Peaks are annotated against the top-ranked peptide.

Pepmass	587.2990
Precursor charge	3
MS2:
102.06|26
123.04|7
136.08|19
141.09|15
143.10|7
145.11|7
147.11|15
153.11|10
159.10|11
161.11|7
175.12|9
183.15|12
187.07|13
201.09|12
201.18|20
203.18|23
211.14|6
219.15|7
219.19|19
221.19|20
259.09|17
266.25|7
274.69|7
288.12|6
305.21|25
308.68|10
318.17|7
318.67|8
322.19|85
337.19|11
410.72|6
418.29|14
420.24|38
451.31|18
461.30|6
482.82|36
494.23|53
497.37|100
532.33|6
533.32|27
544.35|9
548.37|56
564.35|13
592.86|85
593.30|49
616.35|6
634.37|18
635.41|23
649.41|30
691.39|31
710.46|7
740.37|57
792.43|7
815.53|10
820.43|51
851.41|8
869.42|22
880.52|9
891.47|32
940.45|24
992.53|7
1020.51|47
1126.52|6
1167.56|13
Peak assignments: 175.12 y1 +R | 322.19 y2 +F | 494.23 y4 +GD | 593.30 y5 +V | 740.37 y6 +F | 869.42 y7 +E | 940.45 y8 +A | 1126.52 y10 +GE | 420.24 b1 +(+304.21)-D | 533.32 b2 +L | 634.37 b3 +T | 691.39 b4 +G | 820.43 b5 +E | 891.47 b6 +A | 1020.51 b7 +E | 1167.56 b8 +F | 851.41 y7-H2O | 616.35 b3-H2O | 187.07 internal GE | 201.09 internal EA | 288.12 internal TGE | 102.06 imm E
Candidates, best first:
1) (+304.21)-DLTGEAEFVGDFR (confidence 0.99)
Modified residues: an iTRAQ 8-plex tag on the N-terminus; Molecular formula: C71[13C]7H118N19[15N]O26; Calculated monoisotopic mass: 1758.8731 Da; Precursor error: +1.2 ppm; Explained intensity: 46%; Residues whose order the peaks leave open: G10-D11

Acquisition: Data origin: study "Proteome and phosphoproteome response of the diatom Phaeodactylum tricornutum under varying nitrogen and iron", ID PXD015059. The sample under study is from Phaeodactylum tricornutum. The sample: material: cells. The protease here was trypsin. Measured on LTQ Orbitrap Velos.